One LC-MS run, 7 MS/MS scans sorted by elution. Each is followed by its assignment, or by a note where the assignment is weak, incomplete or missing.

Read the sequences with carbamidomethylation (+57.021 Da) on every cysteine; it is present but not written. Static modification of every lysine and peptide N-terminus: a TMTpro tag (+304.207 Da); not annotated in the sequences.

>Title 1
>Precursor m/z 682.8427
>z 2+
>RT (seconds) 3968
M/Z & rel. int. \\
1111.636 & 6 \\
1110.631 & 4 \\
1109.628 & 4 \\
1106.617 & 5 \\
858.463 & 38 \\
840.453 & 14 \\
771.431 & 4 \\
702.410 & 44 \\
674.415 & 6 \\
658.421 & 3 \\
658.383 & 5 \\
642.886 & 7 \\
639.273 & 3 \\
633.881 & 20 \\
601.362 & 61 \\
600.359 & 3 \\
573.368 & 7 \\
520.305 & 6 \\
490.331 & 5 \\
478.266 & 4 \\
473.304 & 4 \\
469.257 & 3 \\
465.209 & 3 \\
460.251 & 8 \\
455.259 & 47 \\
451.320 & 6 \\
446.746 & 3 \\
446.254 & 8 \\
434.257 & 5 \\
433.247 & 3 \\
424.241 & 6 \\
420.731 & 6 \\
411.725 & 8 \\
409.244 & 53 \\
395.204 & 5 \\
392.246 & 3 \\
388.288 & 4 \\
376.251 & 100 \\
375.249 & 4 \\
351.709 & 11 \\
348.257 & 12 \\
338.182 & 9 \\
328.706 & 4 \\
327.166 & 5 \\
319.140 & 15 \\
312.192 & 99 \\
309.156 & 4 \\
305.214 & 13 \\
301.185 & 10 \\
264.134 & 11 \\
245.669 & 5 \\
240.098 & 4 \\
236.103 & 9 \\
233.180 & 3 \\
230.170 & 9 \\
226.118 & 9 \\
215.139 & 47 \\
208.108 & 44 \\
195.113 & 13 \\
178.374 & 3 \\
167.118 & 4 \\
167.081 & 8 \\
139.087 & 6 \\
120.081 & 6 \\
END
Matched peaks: y2 +PV = 215.139 | y3 +P = 312.192 | y4 +P = 409.244 | b1 +A = 376.251 | b2 +P = 473.304 | b3 +Q = 601.362 | b4 +T = 702.410 | y5-H3PO4 = 478.266 | b5-H2O = 771.431 | b6-H3PO4 = 858.463 | a1 = 348.257 | a3 = 573.368 | a4 = 674.415 | int PP-CO = 167.118 | int PP = 195.113 | int PQ = 226.118 | int PQT-H2O = 309.156 | int PQT = 327.166 | tag ion = 305.214
Candidate: APQTSS(+79.97)PPPV
Est. probability: 0.95
Competing matches: none in contention
PTMs: phosphorylation on S6; Calculated mass: 1363.6709 Da

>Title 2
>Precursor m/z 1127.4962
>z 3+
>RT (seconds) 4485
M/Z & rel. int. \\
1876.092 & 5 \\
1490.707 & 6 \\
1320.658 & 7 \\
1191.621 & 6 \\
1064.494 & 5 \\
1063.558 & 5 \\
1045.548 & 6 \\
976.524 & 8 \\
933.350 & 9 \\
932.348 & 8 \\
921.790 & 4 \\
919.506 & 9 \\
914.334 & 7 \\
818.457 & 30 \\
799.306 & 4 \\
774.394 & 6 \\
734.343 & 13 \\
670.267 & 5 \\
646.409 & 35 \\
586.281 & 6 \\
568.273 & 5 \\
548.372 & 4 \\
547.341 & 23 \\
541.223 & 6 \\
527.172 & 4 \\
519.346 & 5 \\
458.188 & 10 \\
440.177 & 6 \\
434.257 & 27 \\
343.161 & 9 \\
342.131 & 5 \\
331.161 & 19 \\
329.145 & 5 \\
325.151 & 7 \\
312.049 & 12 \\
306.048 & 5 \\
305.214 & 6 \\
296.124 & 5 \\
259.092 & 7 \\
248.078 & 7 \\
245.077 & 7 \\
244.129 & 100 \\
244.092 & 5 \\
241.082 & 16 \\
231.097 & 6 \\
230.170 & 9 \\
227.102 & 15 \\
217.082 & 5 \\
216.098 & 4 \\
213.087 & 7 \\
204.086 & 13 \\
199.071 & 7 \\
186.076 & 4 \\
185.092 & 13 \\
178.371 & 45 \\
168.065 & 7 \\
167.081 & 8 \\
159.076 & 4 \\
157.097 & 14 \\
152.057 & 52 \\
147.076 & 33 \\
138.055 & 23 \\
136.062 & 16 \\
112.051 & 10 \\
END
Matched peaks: y1 +Q = 147.076 | y2 +P = 244.129 | y3 +S = 331.161 | y6 +PSA = 586.281 | b1 +E = 434.257 | b2 +L = 547.341 | b3 +V = 646.409 | b5 +GD = 818.457 | b6 +T = 919.506 | b7 +G = 976.524 | b8 +S = 1063.558 | b9 +Q = 1191.621 | b10 +E = 1320.658 | y2-NH3 = 227.102 | y6-H2O = 568.273 | b8-H2O = 1045.548 | a2 = 519.346 | int VG = 157.097 | int TG = 159.076 | int PS-H2O = 167.081 | int PS = 185.092 | int DT-H2O = 199.071 | int DP = 213.087 | int SQ = 216.098 | int DT = 217.082 | int ET = 231.097 | int EE-H2O = 241.082 | int NE = 244.092 | int ED = 245.077 | int EE = 259.092 | int PSGS = 329.145 | int EDP = 342.131 | int PSAS = 343.161 | int PSGSE = 458.188 | tag ion = 305.214
Candidate: ELVGDTGSQEGDNEQPSGSETEEDPSASPQ
Est. probability: 0.90
Competing matches: none in contention
PTMs: only the fixed ones; Calculated mass: 3379.4620 Da

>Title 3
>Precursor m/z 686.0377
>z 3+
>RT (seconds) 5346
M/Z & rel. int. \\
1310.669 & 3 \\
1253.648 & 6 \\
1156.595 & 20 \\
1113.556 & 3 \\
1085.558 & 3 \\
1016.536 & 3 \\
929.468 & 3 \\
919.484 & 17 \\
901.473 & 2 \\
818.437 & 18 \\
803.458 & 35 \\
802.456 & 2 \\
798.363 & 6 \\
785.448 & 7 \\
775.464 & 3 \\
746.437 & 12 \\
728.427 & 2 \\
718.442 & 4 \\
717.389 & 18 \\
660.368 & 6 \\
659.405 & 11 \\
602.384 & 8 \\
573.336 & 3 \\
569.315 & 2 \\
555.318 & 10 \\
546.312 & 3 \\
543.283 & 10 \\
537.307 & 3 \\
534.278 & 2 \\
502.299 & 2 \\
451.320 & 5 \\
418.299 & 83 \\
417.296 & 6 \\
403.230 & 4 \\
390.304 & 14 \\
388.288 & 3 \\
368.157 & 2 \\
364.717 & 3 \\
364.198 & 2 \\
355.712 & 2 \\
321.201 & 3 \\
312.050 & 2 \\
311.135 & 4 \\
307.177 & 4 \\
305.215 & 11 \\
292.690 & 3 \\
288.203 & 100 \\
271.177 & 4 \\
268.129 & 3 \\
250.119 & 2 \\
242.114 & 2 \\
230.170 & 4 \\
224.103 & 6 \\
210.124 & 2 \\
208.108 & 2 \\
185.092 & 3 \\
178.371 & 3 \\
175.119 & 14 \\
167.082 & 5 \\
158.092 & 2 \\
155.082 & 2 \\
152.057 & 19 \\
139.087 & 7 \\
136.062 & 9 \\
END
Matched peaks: y1 +R = 175.119 | y2 +I = 288.203 | y3 +D = 403.230 | y4 +V = 502.299 | y5 +A = 573.336 | y6 +S = 660.368 | y7 +G = 717.389 | y8 +T = 818.437 | y9 +T = 919.484 | y10 +P = 1016.536 | y11 +S(-18.01) = 1085.558 | y11++ = 543.283 | y12 +A = 1156.595 | y13 +P = 1253.648 | y14 +G = 1310.669 | b1 +L = 418.299 | b3 +PS = 602.384 | b4 +G = 659.405 | b5 +S = 746.437 | b6 +G = 803.458 | y1-NH3 = 158.092 | y2-NH3 = 271.177 | y9-H2O = 901.473 | y11-H2O++ = 534.278 | b5-H2O = 728.427 | b6-H2O = 785.448 | a1 = 390.304 | a5 = 718.442 | a6 = 775.464 | int S(-18.01)P-CO = 139.087 | int GP = 155.082 | int S(-18.01)P = 167.082 | int PS = 185.092 | int PSG-H2O = 224.103 | int PSG = 242.114 | int S(-18.01)PT-H2O = 250.119 | int S(-18.01)PT = 268.129 | tag ion = 305.215
Candidate: LPSGSGPAS(-18.01)PTTGSAVDIR
Est. probability: 0.90
Competing matches: none in contention
PTMs: dehydration on S9; Calculated mass: 2055.0921 Da

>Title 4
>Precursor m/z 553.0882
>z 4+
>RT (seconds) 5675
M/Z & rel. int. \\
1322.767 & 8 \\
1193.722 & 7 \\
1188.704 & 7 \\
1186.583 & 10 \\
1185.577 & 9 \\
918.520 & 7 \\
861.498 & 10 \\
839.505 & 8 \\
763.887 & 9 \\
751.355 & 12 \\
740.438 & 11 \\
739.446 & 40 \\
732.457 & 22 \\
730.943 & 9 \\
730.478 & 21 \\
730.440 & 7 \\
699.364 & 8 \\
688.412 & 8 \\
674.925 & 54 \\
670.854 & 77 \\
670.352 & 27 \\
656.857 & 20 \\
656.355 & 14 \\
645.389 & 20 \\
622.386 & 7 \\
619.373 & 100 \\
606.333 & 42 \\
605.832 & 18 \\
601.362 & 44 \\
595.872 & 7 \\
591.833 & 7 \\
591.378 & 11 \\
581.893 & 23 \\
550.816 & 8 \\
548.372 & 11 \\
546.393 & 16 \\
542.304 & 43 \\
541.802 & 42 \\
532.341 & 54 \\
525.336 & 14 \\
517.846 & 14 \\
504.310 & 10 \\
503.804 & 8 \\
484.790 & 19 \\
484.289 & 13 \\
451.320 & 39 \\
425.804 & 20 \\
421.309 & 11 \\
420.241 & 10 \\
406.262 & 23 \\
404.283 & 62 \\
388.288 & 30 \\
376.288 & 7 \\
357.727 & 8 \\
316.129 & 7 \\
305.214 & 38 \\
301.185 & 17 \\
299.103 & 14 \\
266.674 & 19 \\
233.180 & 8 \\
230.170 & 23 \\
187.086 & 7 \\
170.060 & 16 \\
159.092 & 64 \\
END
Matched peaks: y1 +K = 451.320 | y2 +P = 548.372 | y4 +LS(-18.01) = 730.478 | y5++ +K = 581.893 | y7++ +GE = 674.925 | y8++ +E = 739.446 | y10++ +SL = 839.505 | b1 +V = 404.283 | b2 +Q = 532.341 | b3 +S = 619.373 | b4 +L = 732.457 | b5 +E = 861.498 | b6 +G = 918.520 | b8++ +EK = 740.438 | y8-H2O++ = 730.440 | b3-H2O = 601.362 | a1 = 376.288 | a3 = 591.378 | tag ion = 305.214 | y8-H2O++ M+1 = 730.943
Candidate: VQSLEGEKLS(-18.01)PK
Est. probability: 0.90
Competing matches: none in contention
PTMs: dehydration on S10; Calculated mass: 2208.3300 Da

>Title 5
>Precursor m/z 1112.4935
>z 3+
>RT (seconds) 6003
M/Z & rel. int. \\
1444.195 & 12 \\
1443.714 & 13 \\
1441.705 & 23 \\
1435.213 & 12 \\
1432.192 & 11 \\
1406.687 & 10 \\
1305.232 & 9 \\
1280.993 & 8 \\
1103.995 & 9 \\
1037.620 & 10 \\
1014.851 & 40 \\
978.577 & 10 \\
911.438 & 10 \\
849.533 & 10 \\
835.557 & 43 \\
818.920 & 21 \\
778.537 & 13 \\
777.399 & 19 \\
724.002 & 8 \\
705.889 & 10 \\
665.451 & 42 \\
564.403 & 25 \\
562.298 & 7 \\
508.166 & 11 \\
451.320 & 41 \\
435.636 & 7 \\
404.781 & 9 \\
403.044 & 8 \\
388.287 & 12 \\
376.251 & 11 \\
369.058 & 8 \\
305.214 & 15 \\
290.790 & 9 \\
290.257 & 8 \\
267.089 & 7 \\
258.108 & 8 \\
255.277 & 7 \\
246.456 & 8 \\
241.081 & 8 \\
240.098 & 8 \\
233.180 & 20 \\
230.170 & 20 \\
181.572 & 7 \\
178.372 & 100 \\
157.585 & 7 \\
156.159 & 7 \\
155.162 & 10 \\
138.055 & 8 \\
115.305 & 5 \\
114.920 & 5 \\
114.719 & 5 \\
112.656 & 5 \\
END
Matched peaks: y1 +K = 451.320 | y2 +L = 564.403 | y3 +T = 665.451 | y4 +L = 778.537 | y5 +G = 835.557 | y7 +SD = 1037.620 | b1 +A = 376.251 | b2++ +K = 404.781 | b9++ = 777.399 | b10-H3PO4++ = 818.920 | tag ion = 305.214
Candidate: AKGGEEEEDT(+79.97)S(+79.97)DS(+79.97)DSDGLTLK
Est. probability: 0.80
Competing matches: AKGGEEEEDT(+79.97)SDS(+79.97)DS(+79.97)DGLTLK, 0.10
Localization is not certain.

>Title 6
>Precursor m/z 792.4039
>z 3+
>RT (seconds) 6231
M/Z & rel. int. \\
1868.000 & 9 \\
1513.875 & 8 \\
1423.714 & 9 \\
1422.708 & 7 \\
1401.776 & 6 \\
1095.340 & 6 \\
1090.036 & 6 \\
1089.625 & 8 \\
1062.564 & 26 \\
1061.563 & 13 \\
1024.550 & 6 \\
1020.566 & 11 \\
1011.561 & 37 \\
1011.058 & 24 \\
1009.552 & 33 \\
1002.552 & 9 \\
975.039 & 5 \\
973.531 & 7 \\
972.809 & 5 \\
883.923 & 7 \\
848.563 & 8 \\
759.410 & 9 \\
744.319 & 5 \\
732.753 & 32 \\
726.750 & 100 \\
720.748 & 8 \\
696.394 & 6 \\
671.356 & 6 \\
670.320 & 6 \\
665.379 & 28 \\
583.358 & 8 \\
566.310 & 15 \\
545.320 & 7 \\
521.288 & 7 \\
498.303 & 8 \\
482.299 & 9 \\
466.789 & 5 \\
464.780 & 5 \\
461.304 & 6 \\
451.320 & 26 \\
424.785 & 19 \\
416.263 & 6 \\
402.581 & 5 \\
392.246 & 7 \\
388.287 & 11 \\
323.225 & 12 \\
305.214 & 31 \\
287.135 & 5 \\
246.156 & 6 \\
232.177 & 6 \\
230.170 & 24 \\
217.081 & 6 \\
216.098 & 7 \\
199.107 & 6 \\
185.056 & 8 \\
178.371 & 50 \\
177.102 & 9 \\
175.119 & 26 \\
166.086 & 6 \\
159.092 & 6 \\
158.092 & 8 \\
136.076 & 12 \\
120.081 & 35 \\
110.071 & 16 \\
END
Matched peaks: y1 +R = 175.119 | y2 +A = 246.156 | y4 +GL = 416.263 | y5 +K = 848.563 | y5++ = 424.785 | y6++ +D = 482.299 | b1 +S = 392.246 | b3 +SS = 566.310 | b4 +V = 665.379 | y1-NH3 = 158.092 | y8-H3PO4++ = 545.320 | precursor-H3PO4+++ = 759.410 | tag ion = 305.214
Candidate: SSSVLS(+79.97)LEGS(+79.97)DKGLAR via the M+1 peak
Est. probability: 0.99
Competing matches: none in contention
PTMs: phosphorylation on S6 and phosphorylation on S10; Calculated mass: 2373.1839 Da

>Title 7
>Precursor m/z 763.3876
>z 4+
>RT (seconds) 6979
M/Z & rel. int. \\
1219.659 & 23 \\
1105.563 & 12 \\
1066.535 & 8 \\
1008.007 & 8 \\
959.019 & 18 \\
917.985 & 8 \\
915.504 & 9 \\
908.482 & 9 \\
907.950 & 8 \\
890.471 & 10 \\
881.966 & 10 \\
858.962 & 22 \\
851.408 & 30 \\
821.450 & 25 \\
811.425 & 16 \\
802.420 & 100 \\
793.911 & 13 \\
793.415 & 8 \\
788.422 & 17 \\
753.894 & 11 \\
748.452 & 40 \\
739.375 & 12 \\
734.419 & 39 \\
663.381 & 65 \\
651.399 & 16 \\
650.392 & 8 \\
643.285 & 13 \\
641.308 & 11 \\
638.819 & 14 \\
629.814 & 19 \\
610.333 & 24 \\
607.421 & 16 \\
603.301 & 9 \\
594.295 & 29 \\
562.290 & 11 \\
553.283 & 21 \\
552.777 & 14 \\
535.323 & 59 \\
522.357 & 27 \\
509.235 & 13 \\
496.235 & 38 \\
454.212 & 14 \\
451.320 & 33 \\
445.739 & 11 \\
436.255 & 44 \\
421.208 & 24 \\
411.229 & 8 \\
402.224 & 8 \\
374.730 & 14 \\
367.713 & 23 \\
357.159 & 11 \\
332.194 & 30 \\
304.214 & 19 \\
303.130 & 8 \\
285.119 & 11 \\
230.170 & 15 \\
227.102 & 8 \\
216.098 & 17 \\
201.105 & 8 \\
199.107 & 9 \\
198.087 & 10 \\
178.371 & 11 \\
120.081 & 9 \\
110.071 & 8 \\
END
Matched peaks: y4 = 421.208 | y15++ = 851.408 | y16++ +L = 907.950 | y18++ +SL = 1008.007 | y23++++ = 629.814 | b1 +M = 436.255 | b2 +V = 535.323 | b3 +Q = 663.381 | b4 +A = 734.419 | b5 +S = 821.450 | b6 +S = 908.482 | y14-H3PO4++ = 753.894 | y15-H3PO4++ = 802.420 | y16-H3PO4++ = 858.962 | y17-H3PO4++ = 915.504 | y18-H3PO4++ = 959.019 | b6-H2O = 890.471 | b8-H2O = 1105.563 | int SQ-H2O = 198.087 | int SQ = 216.098 | int SSQ-H2O = 285.119 | int SSQ = 303.130 | int PPAQD = 509.235 | Imm-F = 120.081
Candidate: MVQASSQSLLPPAQDRPRS(+79.97)PVPSAF
Est. probability: 0.95
Competing matches: none in contention
PTMs: phosphorylation on S19; Calculated mass: 3049.5381 Da

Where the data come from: The sample was prepared from Mus musculus. Mouse pancreas tissue from a KRAS G12D PanIN model was analysed to study the role of BCKDK and BCKDH complex loss in pancreatic neoplasia. Phosphopeptides were enriched and quantified with TMT 16-plex labelling. Pancreas ground under liquid nitrogen, lysed with SDC, S-trap tryptic digestion, TMTpro 16-plex labelling, Fe-NTA phosphopeptide enrichment, nanoLC Orbitrap Fusion Lumos with FAIMS, DDA hrMS2. Proteins were subjected to digestion with trypsin. Tandem mass spectra were obtained on Orbitrap Fusion Lumos by means of HCD fragmentation.